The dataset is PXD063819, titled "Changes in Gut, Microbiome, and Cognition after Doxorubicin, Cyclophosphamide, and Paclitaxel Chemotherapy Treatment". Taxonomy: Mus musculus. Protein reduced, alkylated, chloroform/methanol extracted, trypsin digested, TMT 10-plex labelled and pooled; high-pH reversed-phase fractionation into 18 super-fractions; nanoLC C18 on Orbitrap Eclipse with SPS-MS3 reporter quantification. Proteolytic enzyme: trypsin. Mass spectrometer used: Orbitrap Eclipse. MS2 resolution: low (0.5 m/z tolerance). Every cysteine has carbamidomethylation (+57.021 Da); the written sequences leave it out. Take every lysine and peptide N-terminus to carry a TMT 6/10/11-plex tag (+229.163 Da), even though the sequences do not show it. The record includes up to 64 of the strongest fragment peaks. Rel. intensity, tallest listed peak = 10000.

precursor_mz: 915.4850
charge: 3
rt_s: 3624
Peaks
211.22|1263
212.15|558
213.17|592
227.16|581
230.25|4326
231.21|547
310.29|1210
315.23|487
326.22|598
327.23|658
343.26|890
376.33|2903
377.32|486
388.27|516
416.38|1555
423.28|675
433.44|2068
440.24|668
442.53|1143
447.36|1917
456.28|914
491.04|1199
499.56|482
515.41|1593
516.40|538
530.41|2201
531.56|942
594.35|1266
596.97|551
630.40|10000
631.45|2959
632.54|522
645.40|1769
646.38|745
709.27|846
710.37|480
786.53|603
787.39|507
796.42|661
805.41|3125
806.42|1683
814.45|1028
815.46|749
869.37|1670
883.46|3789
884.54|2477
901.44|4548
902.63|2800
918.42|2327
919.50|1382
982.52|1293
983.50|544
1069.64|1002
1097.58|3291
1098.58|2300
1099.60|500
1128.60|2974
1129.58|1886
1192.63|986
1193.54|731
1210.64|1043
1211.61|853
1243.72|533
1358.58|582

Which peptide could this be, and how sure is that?
WVDPSSPVLLNDPILCDM[Oxidation]AK
Posterior probability: 99%

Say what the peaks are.
376.33 → y1
377.32 → y1 iso1
388.27 → a1
416.38 → b1
447.36 → y2
515.41 → b2
516.40 → b2 iso1
594.35 → y3
596.97 → y8++
630.40 → b3
631.45 → b3 iso1
709.27 → y4
710.37 → y4 iso1
786.53 → a5
796.42 → b5-H2O
814.45 → b5
869.37 → y5
883.46 → b6-H2O
884.54 → b6-H2O iso1
901.44 → b6
902.63 → b6 iso1
982.52 → y6
983.50 → y6 iso1
1069.64 → a8
1097.58 → b8
1098.58 → b8 iso1
1192.63 → y8
1193.54 → y8 iso1
1210.64 → b9
1211.61 → b9 iso1

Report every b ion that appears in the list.
b1, b2, b3, b5, b6, b8 and b9.

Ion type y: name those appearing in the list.
y1, y2, y3, y4, y5, y6 and y8.

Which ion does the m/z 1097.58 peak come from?
Peak m/z 1097.58 -> b8: the first 8 residues (WVDPSSPV), charge 1+.